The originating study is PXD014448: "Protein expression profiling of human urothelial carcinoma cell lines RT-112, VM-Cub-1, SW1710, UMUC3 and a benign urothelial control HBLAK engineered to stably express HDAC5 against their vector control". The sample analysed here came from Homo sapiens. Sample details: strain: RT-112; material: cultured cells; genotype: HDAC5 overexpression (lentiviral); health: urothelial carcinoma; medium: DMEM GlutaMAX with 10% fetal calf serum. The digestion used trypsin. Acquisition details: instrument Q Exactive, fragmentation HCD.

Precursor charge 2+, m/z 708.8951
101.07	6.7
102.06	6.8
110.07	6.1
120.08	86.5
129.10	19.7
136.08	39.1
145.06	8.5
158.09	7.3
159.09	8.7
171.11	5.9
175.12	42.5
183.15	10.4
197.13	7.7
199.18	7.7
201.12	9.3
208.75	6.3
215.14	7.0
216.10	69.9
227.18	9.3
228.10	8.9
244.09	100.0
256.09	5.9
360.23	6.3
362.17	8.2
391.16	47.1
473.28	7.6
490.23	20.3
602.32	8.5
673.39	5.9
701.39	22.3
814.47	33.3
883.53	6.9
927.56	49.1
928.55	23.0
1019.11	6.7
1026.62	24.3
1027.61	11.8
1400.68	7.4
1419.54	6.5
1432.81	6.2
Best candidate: [Carbamidomethyl]-DAFVILVENALR
Match confidence: likely, 70%
Observed mass: 1415.776 Da
Labelled peaks:
101.07	6.7 [n/a]
102.06	6.8 [Imm-E]
110.07	6.1 [n/a]
120.08	86.5 [Imm-F]
129.10	19.7 [n/a]
136.08	39.1 [n/a]
145.06	8.5 [a1]
158.09	7.3 [y1-NH3]
159.09	8.7 [n/a]
171.11	5.9 [n/a]
175.12	42.5 [y1]
183.15	10.4 [n/a]
197.13	7.7 [n/a]
199.18	7.7 [internal IL-CO]
201.12	9.3 [n/a]
208.75	6.3 [n/a]
215.14	7.0 [n/a]
216.10	69.9 [a2]
227.18	9.3 [internal IL]
228.10	8.9 [n/a]
244.09	100.0 [b2]
256.09	5.9 [n/a]
360.23	6.3 [n/a]
362.17	8.2 [n/a]
391.16	47.1 [b3]
473.28	7.6 [y4]
490.23	20.3 [b4]
602.32	8.5 [y5]
673.39	5.9 [n/a]
701.39	22.3 [y6]
814.47	33.3 [y7]
883.53	6.9 [n/a]
927.56	49.1 [y8]
928.55	23.0 [n/a]
1019.11	6.7 [n/a]
1026.62	24.3 [y9]
1027.61	11.8 [n/a]
1400.68	7.4 [n/a]
1419.54	6.5 [n/a]
1432.81	6.2 [n/a]